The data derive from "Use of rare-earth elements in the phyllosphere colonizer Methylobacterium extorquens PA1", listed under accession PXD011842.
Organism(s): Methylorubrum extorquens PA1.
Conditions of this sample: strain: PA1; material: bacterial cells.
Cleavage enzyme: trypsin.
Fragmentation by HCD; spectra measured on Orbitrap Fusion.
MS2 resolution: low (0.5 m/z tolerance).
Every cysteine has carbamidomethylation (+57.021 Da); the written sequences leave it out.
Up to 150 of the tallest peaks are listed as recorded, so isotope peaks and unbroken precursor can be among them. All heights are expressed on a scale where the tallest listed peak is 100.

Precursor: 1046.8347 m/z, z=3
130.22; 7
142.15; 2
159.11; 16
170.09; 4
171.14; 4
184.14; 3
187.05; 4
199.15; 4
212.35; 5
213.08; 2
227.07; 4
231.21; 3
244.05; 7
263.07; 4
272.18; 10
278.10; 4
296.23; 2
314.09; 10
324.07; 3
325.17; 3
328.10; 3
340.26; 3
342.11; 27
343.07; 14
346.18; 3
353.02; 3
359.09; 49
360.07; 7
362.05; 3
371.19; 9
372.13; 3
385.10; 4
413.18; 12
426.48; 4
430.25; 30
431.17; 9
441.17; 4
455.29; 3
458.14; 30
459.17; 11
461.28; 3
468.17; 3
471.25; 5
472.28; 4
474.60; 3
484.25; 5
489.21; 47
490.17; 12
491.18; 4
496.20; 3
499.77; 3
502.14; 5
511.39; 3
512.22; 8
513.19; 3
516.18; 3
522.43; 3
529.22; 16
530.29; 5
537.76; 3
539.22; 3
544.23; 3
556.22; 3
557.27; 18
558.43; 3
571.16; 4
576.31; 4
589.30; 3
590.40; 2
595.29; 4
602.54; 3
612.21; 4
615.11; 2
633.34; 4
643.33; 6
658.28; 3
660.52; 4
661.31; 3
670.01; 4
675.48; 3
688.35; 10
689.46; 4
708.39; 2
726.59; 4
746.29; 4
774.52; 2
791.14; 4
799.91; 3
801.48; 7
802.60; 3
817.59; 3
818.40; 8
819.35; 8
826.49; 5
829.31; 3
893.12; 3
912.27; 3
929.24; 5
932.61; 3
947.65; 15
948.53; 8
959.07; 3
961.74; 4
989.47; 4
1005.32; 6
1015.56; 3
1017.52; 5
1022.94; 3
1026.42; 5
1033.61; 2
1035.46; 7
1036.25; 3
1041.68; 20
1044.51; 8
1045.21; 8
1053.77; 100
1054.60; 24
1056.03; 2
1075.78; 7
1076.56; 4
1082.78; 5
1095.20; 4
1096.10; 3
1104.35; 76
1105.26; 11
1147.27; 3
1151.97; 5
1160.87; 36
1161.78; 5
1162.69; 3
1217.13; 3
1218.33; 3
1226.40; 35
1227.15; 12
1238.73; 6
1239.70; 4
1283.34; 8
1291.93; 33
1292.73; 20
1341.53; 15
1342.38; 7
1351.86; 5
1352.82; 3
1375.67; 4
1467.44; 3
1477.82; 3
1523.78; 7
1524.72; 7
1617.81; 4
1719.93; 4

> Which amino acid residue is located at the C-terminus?
K = lysine.

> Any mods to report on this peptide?
No.

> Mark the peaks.
- y(2), 278.10
- y(4), 489.21
- y(7), 818.40
- y(13), 1523.78
- y(14)(2+), 826.49
- y(16)(2+), 947.65
- y(18)(2+), 1053.77
- y(19)(2+), 1104.35
- y(21)(2+), 1226.40
- y(22)(2+), 1291.93
- y(23)(2+), 1341.53
- b(2), 244.05
- b(3), 359.09
- b(4), 458.14
- b(5), 557.27
- b(6), 688.35
- y(4)-H2O, 471.25
- b(3)-NH3, 342.11
- b(5)-H2O, 539.22
- a(4), 430.25
- a(5), 529.22
- y(20)(2+) or b(20)(2+), 1160.87
- imm W, 159.11
- b(3) 13C, 360.07
- b(4) 13C, 459.17
- y(4) 13C, 490.17
- b(5) 13C, 558.43
- b(6) 13C, 689.46
- y(13) 13C, 1524.72

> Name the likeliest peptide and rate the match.
WGDVVMMLTPDELQGDIYKESLEPNMK 99%